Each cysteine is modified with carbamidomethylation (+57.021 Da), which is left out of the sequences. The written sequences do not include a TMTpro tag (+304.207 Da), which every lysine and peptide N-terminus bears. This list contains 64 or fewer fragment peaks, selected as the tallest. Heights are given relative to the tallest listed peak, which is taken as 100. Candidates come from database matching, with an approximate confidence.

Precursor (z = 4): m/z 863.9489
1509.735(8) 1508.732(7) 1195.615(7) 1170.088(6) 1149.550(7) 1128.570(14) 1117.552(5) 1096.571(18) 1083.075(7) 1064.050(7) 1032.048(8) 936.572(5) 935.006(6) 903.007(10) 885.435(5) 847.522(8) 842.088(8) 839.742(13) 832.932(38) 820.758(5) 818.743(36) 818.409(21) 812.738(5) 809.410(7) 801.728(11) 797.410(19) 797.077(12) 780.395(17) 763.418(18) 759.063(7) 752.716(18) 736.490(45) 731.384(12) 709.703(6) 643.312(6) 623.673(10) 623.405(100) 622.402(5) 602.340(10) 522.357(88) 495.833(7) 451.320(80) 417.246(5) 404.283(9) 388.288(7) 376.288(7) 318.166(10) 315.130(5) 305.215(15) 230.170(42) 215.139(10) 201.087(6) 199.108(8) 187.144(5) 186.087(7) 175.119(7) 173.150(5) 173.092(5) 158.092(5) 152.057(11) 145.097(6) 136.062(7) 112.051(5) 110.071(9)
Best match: VKEM[Oxidation]NERLEDEEEM[Oxidation]NAELTAK
Probability: 0.99
PTMs: oxidation on M4 and oxidation on M14 | Molecular formula: C126[13C]21H245N31[15N]6O52S2 | Theoretical neutral mass: 3451.7632 Da | Explained intensity: 53% | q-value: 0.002 | Precursor neutral mass: 3451.766 Da | Order not fixed by the main ion series: K2-D10, A16-E17
Labelled peaks: 145.097: int(TA-CO), 158.092: int(NA-CO), 173.092: int(TA), 186.087: int(NA), 187.144: int(LT-CO), 201.087: int(AE), 215.139: int(LT), 305.215: cleaved tag, 315.130: int(NAE), 376.288: a1, 404.283: b1, 451.320: y1, 522.357: y2, 623.405: y3, 623.673: b10 3+, 709.703: b12 3+, 736.490: y4, 752.716: b13 3+, 801.728: b14 3+, 839.742: b15 3+, 847.522: y5-H2O, 935.006: b10 2+, 936.572: y6, 1064.050: b12 2+, 1128.570: b13 2+

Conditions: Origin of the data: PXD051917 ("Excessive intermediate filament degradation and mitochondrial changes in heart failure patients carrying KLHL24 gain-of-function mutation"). The sample originates from Homo sapiens. Proteins were digested with trypsin. Spectra were recorded on Orbitrap Exploris 480 using HCD fragmentation.